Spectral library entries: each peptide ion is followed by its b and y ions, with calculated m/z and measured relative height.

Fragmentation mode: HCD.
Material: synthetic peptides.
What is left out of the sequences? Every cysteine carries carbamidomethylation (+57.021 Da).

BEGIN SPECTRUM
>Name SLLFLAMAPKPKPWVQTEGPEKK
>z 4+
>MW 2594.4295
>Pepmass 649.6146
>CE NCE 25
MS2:
147.1128:19 y1
201.1234:391 b2
275.2078:25 y2
314.2074:128 b3
461.2758:22 b4
501.3031:5 y4
508.2746:6 y9^2
558.3246:15 y5
574.3599:11 b5
583.6613:5 y15^3
607.3403:11 y16^3
649.8406:347 y11^2
651.0205:27 y17^3
674.6995:113 y18^3
712.3942:250 y19^3
761.4171:598 y20^3
762.4145:208 y13^2
788.4149:15 y7
799.1118:999 y21^3
874.9883:39 y15^2
910.5069:20 y16^2
976.0271:15 y17^2
1011.5457:10 y18^2
1068.0878:8 y19^2
END SPECTRUM

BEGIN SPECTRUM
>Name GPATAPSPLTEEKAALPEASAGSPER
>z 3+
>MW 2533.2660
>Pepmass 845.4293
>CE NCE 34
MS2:
155.0815:473 b2
175.1190:277 y1
226.1186:400 b3
327.1663:135 b4
398.2034:193 b5
401.2143:137 y3
488.2463:83 y4
500.7383:140 y10^2
545.2678:183 y5
616.3049:231 y6
703.3369:160 y7
774.3741:226 y8
903.4166:121 y9
976.9998:155 y19^2
1000.4694:999 y10
1020.5158:70 y20^2
1069.0422:204 y21^2
1113.5535:219 y11
1184.5906:276 y12
1255.6277:236 y13
END SPECTRUM

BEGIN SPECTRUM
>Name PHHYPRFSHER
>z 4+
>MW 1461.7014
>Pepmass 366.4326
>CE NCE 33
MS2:
175.1190:821 y1
235.1190:641 b2
304.1616:303 y2
372.1779:193 b3
410.2039:535 y9^3
455.8902:255 y10^3
464.7410:999 y7^2
546.2727:821 y8^2
614.8021:647 y9^2
675.3209:227 y5
END SPECTRUM